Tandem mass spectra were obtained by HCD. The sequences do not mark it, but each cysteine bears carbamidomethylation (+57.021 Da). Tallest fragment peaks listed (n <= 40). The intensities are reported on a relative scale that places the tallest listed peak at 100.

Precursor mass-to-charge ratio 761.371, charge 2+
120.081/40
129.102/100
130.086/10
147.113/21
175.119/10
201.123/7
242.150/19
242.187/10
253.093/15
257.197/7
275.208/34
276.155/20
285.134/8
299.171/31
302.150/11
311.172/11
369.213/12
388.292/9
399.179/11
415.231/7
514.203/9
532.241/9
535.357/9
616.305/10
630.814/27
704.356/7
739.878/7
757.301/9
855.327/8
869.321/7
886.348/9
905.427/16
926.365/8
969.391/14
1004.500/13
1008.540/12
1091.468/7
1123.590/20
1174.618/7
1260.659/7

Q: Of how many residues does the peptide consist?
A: It has 12 residues.

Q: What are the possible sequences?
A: [Carbamyl]-AFHDNEETFLKK 99%

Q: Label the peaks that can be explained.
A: 120.081 imm(F), 129.102 y1-H2O, 130.086 y1-NH3, 147.113 y1, 257.197 y2-H2O, 275.208 y2, 388.292 y3, 399.179 b3, 514.203 b4, 535.357 y4, 630.814 y10++, 704.356 y11++, 757.301 b6, 869.321 b7-NH3, 886.348 b7, 1008.540 y8

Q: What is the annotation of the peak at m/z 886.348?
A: The peak at m/z 886.348 is b7: the first 7 residues (AFHDNEE), charge 1+.

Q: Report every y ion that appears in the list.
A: y1, y2, y3, y4, y8, y10 and y11.